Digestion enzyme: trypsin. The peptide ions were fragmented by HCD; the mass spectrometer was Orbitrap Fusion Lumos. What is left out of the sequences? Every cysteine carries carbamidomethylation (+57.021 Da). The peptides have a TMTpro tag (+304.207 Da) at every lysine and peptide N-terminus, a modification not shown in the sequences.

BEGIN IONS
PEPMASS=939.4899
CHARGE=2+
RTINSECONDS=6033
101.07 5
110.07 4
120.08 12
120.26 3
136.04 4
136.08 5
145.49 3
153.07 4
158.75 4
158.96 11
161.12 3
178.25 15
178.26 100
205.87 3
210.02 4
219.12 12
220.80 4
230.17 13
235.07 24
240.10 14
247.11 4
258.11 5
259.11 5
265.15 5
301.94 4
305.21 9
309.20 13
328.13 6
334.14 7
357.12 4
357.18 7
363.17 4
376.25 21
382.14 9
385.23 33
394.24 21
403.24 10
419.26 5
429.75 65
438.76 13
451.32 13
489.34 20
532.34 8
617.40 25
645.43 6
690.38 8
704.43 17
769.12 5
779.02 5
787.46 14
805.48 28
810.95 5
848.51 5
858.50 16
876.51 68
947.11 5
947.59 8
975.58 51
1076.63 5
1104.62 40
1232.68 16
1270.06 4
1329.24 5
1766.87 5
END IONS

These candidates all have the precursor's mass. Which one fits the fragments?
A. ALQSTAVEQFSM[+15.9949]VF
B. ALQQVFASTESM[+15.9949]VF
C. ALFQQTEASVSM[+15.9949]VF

A (ALQSTAVEQFSM[+15.9949]VF).

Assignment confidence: 99%
Annotated peaks:
mz,ion
101.07,imm Q
120.08,imm F
265.15,y2
305.21,intact tag
334.14,int(SM[+15.9949]V)
357.18,int(VEQ)
363.17,int(QFS)
376.25,b1
382.14,int(FSM[+15.9949])
489.34,b2
617.40,b3
704.43,b4
787.46,b5-H2O
805.48,b5
848.51,a6
858.50,b6-H2O
876.51,b6
947.59,a7
975.58,b7
1076.63,a8
1104.62,b8
1232.68,b9